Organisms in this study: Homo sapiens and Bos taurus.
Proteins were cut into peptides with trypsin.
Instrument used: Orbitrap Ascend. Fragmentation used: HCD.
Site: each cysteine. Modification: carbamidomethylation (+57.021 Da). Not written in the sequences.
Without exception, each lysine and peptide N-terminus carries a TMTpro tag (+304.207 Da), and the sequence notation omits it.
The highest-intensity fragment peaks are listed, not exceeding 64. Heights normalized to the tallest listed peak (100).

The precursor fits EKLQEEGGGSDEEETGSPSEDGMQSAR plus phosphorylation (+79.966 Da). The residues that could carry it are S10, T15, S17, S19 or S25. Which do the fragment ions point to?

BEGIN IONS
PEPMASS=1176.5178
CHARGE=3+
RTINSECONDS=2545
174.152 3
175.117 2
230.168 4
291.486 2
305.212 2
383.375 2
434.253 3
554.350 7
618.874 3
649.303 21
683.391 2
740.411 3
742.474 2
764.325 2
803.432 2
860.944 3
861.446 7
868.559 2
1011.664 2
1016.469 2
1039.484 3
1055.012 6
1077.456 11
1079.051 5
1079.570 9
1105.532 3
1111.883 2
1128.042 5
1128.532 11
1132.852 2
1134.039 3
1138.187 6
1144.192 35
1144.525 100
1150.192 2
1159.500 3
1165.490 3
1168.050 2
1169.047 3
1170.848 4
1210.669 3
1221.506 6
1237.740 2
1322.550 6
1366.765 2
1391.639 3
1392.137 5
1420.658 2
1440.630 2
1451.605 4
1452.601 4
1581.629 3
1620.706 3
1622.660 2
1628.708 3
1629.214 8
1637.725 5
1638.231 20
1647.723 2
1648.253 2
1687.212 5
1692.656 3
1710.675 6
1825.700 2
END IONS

Take y13 at 1322.550 and y14 at 1451.605: this evidence fits S10 and not T15. y12 at 1221.506, y13 at 1322.550 and y14 at 1451.605 can be explained by S10 but not by S17. On the basis of y10 at 1077.456, y12 at 1221.506 and y13 at 1322.550, the site that fits is S10, not S19. Site = S10; peptide = EKLQEEGGGS[Phospho]DEEETGSPSEDGMQSAR.

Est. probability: 99%
Annotated peaks:
- y1, 175.117
- whole tag, 305.212
- b1, 434.253
- b4²⁺, 554.350
- b5²⁺, 618.874
- y6, 649.303
- b6²⁺, 683.391
- b8²⁺, 740.411
- y7, 764.325
- b10-H3PO4²⁺, 803.432
- b11-H3PO4²⁺, 860.944
- y10, 1077.456
- p-NH3³⁺, 1170.848
- y12, 1221.506
- y13, 1322.550
- y14, 1451.605
- y14 13C, 1452.601
- y16-NH3, 1692.656